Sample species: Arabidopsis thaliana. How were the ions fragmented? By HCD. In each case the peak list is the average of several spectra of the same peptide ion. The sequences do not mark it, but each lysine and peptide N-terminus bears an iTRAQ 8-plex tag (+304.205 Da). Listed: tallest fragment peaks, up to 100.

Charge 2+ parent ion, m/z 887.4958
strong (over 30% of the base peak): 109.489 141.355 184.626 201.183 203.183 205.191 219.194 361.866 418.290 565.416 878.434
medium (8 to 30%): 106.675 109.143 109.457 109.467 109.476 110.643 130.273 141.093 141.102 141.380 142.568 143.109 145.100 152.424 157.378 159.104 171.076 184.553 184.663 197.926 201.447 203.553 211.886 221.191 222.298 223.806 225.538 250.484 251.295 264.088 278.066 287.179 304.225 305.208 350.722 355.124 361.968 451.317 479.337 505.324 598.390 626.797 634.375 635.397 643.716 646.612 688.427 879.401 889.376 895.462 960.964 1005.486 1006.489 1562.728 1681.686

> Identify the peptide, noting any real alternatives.
- LSEEDQAVFK (99%)

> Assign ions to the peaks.
305.21 tag ion, 418.29 b1, 451.32 y1, 505.32 b2, 598.39 y2, 634.38 b3, 878.43 b5, 1006.49 b6

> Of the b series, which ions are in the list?
b1, b2, b3, b5 and b6.

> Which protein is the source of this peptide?
Translationally-controlled tumor protein 1 (TCTP1, P31265), residues 102 to 111.

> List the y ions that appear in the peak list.
y1 and y2.

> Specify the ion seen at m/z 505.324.
The peak at m/z 505.324 is the ion b2, which here means the first 2 residues (LS), charge 1+.